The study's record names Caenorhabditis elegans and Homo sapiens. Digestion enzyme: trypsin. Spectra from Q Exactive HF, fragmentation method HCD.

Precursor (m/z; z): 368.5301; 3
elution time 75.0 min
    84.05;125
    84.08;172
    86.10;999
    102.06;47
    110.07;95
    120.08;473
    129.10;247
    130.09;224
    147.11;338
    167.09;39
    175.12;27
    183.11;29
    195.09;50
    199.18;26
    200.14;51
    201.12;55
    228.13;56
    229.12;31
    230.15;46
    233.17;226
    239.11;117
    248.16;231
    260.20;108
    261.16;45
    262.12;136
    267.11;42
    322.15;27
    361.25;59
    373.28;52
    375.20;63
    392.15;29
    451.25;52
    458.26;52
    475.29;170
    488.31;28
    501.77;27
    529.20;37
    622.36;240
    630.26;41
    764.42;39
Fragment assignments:
147.11	y1+
260.20	y2+
373.28	y3+
488.31	y4+
764.42	y6+
451.25	y7++
501.77	y8++
129.10	y1-H2O+
130.09	y1-NH3+
322.15	b3-H2O+
201.12	DL-CO internal
229.12	DL internal
239.11	TH internal
267.11	HE internal
392.15	EFD internal
529.20	HEFD internal
84.05	imm. E-H2O
84.08	imm. K-NH3
86.10	imm. L/I
102.06	imm. E
110.07	imm. H
120.08	imm. F
Sequences that fit:
1. TTHEFDLLK | confident
Modified residues: none | Elemental formula: C50H78N12O16 | Calculated monoisotopic mass: 1102.5659 Da | Intensity explained: 68% | Cleavages seen: 7 of 8 | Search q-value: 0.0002 | Source protein: Zinc finger protein ztf-7 (ztf-7, Q20448) | Protein's organism: Caenorhabditis elegans | Observed mass: 1102.568 Da | Order not shown by the fragments: E4-F5